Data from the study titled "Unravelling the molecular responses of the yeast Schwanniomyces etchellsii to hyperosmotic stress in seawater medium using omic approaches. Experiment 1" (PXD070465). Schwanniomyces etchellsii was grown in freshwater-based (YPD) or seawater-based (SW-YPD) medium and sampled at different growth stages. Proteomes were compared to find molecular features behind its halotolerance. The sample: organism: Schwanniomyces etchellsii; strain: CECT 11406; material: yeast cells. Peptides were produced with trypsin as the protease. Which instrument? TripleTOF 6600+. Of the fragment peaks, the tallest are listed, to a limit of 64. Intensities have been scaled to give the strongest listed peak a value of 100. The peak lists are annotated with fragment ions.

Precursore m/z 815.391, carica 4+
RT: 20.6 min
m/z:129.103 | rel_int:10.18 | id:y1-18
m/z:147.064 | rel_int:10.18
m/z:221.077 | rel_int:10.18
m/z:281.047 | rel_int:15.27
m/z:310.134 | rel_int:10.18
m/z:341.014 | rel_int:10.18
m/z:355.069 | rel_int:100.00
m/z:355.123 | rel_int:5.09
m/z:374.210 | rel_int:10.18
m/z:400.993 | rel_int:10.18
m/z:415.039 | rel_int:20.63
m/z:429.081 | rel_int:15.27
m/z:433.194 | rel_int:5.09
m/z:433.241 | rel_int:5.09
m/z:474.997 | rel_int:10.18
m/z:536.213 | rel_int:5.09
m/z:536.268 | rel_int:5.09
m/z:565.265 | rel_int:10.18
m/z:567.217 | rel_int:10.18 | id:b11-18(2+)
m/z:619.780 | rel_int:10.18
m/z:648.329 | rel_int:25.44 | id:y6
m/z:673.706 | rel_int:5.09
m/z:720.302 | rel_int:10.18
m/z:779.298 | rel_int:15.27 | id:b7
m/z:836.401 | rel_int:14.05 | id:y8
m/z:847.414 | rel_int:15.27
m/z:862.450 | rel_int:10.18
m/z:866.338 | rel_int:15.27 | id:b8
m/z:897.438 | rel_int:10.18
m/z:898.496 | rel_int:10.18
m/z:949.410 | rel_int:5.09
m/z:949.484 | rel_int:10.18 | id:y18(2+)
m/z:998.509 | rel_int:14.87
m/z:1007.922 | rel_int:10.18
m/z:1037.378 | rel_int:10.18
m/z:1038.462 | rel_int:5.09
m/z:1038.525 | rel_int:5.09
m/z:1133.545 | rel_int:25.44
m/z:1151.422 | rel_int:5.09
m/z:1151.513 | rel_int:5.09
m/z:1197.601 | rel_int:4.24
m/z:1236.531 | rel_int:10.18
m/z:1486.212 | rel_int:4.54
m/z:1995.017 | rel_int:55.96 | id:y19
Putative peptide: ADHEPDNSPSTLPTLIQHGDPTVSTSEEVGK
Estimated confidence: 0.60
Other candidates: -